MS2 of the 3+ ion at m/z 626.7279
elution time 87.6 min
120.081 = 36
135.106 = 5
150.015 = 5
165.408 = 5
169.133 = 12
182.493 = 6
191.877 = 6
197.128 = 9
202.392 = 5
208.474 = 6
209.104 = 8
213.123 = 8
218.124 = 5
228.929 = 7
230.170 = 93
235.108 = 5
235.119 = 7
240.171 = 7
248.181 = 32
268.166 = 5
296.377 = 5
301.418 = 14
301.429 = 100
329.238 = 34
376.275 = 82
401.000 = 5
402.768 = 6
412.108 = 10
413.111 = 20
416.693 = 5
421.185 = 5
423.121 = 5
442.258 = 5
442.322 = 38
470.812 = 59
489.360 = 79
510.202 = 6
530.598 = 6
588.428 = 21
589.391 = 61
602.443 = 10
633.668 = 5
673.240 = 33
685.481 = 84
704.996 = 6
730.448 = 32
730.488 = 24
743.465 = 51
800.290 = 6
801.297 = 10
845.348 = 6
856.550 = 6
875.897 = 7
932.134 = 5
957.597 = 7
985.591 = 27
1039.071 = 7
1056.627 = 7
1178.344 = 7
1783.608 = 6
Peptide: (+229.16)-VLFPGIEAHPVLK(+229.16) [99%]
Monoisotopic mass: 1877.1544 Da
Explained intensity: 56%
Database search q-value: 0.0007
Protein match: Plexin-A3 (Plxna3, P70208)
Residues: 1307-1319
Species: Mus musculus
Order not fixed by the main ion series: P4-G5
Labelled peaks: 120.081 (Imm-F) | 169.133 (internal PV-28) | 197.128 (internal PV) | 209.104 (internal AH) | 230.170 (tag ion) | 235.119 (internal HP) | 268.166 (internal PGI) | 329.238 (b1) | 376.275 (y1) | 442.322 (b2) | 489.360 (y2) | 588.428 (y3) | 589.391 (b3) | 685.481 (y4) | 743.465 (b5) | 856.550 (b6) | 957.597 (a7) | 985.591 (b7) | 1056.627 (b8)

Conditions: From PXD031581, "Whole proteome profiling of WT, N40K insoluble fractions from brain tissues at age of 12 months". organism=Mus musculus. Conditions of this sample: run type: fraction series; material: hippocampus; time: 12 months of age; extract: RIPA-insoluble fraction (8 M urea, 2% SDS); tmt mix: wild type and N40K transgenic; fraction: 35. Enzymatic digestion was performed using trypsin. Instrument: Q Exactive HF (fragmentation by HCD).